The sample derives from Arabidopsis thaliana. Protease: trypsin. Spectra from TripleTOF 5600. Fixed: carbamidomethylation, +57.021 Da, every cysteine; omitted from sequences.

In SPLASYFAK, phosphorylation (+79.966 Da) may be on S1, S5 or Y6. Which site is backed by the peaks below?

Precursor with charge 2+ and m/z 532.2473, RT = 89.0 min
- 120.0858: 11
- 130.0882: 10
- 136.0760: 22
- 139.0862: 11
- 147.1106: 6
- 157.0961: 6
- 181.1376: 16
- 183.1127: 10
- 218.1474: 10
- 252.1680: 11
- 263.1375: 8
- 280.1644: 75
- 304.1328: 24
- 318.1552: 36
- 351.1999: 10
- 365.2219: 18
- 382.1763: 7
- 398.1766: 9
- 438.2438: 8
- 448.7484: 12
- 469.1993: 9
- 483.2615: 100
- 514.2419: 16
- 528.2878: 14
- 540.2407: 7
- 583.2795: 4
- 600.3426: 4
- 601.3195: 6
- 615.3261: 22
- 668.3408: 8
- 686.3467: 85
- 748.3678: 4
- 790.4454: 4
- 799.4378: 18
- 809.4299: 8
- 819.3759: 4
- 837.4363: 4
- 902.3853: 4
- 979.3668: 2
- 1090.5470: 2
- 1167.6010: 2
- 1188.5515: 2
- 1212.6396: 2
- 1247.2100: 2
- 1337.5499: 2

The site is S1: S[Phospho]PLASYFAK. There is a fit between y8^2+ at 448.7484, y6 at 686.3467 and y7 at 799.4378 and S1, and none between y8^2+ at 448.7484, y6 at 686.3467 and y7 at 799.4378 and S5. Placement on S1 fits y4 at 528.2878, y6 at 686.3467 and y7 at 799.4378; placement on Y6 does not.

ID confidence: 0.99
Assignments: 130.0882 (y1-NH3); 136.0760 (immonium Y); 147.1106 (y1); 218.1474 (y2); 280.1644 (b3-H3PO4); 351.1999 (b4-H3PO4); 365.2219 (y3); 382.1763 (int. YFA); 448.7484 (y8^2+); 483.2615 (precursor-H3PO4^2+); 528.2878 (y4); 668.3408 (y6-H2O); 686.3467 (y6); 748.3678 (b7-H3PO4); 799.4378 (y7)